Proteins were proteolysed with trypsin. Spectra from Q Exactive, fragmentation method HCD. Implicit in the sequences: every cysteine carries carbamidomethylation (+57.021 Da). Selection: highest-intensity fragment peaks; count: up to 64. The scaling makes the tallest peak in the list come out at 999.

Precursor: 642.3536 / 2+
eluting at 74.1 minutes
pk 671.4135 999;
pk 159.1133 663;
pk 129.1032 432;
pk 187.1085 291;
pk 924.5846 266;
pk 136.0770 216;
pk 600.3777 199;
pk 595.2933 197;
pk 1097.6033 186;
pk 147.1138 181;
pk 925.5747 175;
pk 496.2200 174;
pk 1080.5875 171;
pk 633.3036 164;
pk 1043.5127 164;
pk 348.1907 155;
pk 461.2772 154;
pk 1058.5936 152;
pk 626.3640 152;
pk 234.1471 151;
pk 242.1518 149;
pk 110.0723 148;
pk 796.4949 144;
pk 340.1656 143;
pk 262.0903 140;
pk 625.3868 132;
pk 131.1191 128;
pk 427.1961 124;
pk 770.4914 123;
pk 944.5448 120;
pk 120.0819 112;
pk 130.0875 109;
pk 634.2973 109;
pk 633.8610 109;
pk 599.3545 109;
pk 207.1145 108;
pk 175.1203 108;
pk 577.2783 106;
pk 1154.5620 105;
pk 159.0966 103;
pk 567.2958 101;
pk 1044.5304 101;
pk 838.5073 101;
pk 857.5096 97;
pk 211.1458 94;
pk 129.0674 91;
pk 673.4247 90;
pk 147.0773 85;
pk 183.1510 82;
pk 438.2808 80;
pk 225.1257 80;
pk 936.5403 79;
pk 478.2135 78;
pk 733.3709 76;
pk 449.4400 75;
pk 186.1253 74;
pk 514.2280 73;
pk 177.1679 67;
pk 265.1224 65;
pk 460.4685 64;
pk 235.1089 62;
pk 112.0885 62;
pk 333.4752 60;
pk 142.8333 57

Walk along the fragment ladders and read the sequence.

Neutral precursor mass: 1282.693 Da, from m/z 642.3536 at charge 2+.

Starting from water plus a proton (19.018), the y series reads from the C-terminus:
y1 147.1138: +128.0960 = K
y2 234.1471: +87.0333 = S
y3 348.1907: +114.0436 = N
y4 461.2772: +113.0865 = L/I
y6 671.4135: +210.1363 = possibly L/I + P (order not shown)
y7 770.4914: +99.0779 = V
y8 857.5096: +87.0182 = S
y9 944.5448: +87.0352 = S
y10 1097.6033: +153.0585 = H(+15.99)
How far from the last y ion to MH+? 186.10 = possibly W, or S + V (order not shown)

Start at 1.007 (a proton) and follow the b series from the N-terminus:
b2 187.1085: +186.1012 = possibly S + V (order not shown)
b3 340.1656: +153.0571 = H(+15.99)
b4 427.1961: +87.0305 = S
b5 514.2280: +87.0319 = S

So far the sequence reads [186.1012 Da]H[Oxidation]SSV[210.1363 Da]LNSK, with masses in place of the unread parts. L is written for L/I.

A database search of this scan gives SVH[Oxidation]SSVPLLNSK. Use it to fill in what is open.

The gap of 186.1012 is SV, calculated 186.100.
The gap of 210.1363 is PL, calculated 210.137.
Whole peptide: calculated 1282.688 Da, measured 1282.693.

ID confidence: probable
Marked peaks:
  671.4135 y6
  159.1133 a2
  129.1032 y1-H2O
  187.1085 b2
  595.2933 b6-H2O
  1097.6033 y10
  147.1138 y1
  496.2200 b5-H2O
  1080.5875 y10-NH3
  348.1907 y3
  461.2772 y4
  234.1471 y2
  110.0723 immonium H
  340.1656 b3
  427.1961 b4
  770.4914 y7
  944.5448 y9
  130.0875 y1-NH3
  857.5096 y8
  211.1458 int(PL)
  183.1510 int(PL-CO)
  514.2280 b5